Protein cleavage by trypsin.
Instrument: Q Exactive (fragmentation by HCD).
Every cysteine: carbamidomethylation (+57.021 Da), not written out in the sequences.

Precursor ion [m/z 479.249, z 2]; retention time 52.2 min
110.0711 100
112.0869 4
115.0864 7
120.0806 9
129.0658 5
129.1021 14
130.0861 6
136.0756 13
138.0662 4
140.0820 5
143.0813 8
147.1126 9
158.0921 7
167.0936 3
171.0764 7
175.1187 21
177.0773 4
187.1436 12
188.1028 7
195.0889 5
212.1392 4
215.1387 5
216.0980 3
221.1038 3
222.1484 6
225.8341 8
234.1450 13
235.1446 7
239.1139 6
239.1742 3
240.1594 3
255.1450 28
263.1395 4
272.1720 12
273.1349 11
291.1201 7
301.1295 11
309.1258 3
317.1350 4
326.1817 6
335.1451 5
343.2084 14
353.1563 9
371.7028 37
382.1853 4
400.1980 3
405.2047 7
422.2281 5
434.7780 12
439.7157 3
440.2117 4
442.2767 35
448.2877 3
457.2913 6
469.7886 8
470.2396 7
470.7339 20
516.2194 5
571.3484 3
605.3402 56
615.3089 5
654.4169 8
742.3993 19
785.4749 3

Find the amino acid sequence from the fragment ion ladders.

The precursor sits at m/z 479.249 with charge 2+, so the neutral mass is 956.483 Da.

The y-ion series, read from the C-terminus, with a start of 19.018 (water plus a proton):
y1 175.1187: +156.1009 = R
y2 272.1720: +97.0533 = P
y3 343.2084: +71.0364 = A
y4 442.2767: +99.0683 = V
y5 605.3402: +163.0635 = Y
y6 742.3993: +137.0591 = H
From the final y ion to the full peptide (MH+): 215.09 = a gap (could be N + T, or Q + S, in either order)

b series, N-terminal end first, starting from the mass of a proton (1.007):
b2 216.0980: +215.0907 = a gap (could be N + T, or Q + S, in either order)
b3 353.1563: +137.0583 = H
b4 516.2194: +163.0631 = Y

That gives <gap 215.0907>HYVAPR; these steps do not settle the rest.

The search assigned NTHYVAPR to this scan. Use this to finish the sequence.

NT weighs 215.091, for the gap of 215.0907.
Calculated mass 956.483 Da; observed 956.483 Da.

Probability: 0.99
Labelled peaks:
m/z 110.0711: immonium H
m/z 112.0869: immonium R-NH3
m/z 136.0756: immonium Y
m/z 158.0921: y1-NH3
m/z 175.1187: y1
m/z 188.1028: a2
m/z 216.0980: b2
m/z 221.1038: int(TH-H2O)
m/z 235.1446: int(YV-CO)
m/z 239.1139: int(TH)
m/z 255.1450: y2-NH3
m/z 263.1395: int(YV)
m/z 272.1720: y2
m/z 273.1349: int(HY-CO)
m/z 301.1295: int(HY)
m/z 326.1817: y3-NH3
m/z 335.1451: b3-H2O
m/z 343.2084: y3
m/z 353.1563: b3
m/z 371.7028: y6 2+
m/z 400.1980: int(HYV)
m/z 422.2281: y7 2+
m/z 442.2767: y4
m/z 470.2396: prec-H2O 2+
m/z 470.7339: prec-NH3 2+
m/z 516.2194: b4
m/z 605.3402: y5
m/z 742.3993: y6